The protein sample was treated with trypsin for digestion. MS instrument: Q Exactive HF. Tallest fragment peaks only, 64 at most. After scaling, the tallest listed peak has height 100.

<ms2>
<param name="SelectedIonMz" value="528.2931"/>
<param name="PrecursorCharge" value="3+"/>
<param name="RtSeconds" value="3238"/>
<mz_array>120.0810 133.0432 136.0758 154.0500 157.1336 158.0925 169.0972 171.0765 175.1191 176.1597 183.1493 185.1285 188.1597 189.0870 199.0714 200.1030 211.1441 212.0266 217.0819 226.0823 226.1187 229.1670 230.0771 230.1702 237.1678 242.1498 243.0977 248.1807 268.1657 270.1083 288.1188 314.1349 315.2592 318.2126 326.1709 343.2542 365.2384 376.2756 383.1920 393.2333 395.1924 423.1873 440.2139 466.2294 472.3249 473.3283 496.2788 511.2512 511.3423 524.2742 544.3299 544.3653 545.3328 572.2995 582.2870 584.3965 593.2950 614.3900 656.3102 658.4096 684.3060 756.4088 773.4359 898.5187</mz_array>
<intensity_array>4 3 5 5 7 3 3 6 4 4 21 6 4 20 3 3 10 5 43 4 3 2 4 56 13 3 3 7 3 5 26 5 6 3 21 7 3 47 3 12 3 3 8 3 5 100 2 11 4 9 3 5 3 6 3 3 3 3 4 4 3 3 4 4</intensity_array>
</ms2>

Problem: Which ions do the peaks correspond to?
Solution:
ion	m/z
int. AL-CO	157.13
int. AP	169.10
int. PL-CO	183.15
int. AL	185.13
a2	189.09
b2-H2O	199.07
int. AGA	200.10
int. PL	211.14
b2	217.08
int. GAP	226.12
int. DN	230.08
tag ion	230.17
y2²⁺	237.17
int. LAG	242.15
b3-H2O	270.11
b3	288.12
int. PLD	326.17
y1	376.28
b4-H2O	383.19
int. PLDN	440.21
y2	473.33
b6-H2O	511.25
y3	544.37
b7-H2O	582.29
y4	658.41
y5-NH3	756.41
y5	773.44

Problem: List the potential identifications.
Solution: SEALAGAPLDNAPK[TMT6plex], probability 99%

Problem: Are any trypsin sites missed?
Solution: Zero missed sites.